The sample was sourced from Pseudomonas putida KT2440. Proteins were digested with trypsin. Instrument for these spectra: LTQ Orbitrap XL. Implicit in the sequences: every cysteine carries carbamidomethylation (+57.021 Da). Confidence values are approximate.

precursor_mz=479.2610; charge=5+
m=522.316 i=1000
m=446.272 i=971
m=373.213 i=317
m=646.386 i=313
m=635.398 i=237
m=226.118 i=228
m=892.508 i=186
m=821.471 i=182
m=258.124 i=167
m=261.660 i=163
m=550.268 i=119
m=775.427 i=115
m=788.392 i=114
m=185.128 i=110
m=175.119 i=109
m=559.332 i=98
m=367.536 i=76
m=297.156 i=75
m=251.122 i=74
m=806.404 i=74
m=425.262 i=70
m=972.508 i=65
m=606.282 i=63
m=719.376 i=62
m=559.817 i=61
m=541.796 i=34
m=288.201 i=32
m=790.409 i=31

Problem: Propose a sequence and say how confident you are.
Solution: IAPEHLELSVADPQAWLPHIR, 0.99

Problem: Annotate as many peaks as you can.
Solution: 175.12 [y1]; 185.13 [b2]; 226.12 [int PQ]; 258.12 [int AW]; 261.66 [y4^2]; 288.20 [y2]; 297.16 [int PQA]; 373.21 [y9^3]; 425.26 [y3]; 522.32 [y4]; 635.40 [y5]; 719.38 [int PEHLEL]; 790.41 [b7]; 821.47 [y6]; 892.51 [y7]; 972.51 [b9-H2O]

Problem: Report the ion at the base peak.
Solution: m/z 522.316 is assigned as y4, that is, the last 4 residues (PHIR), charge 1+.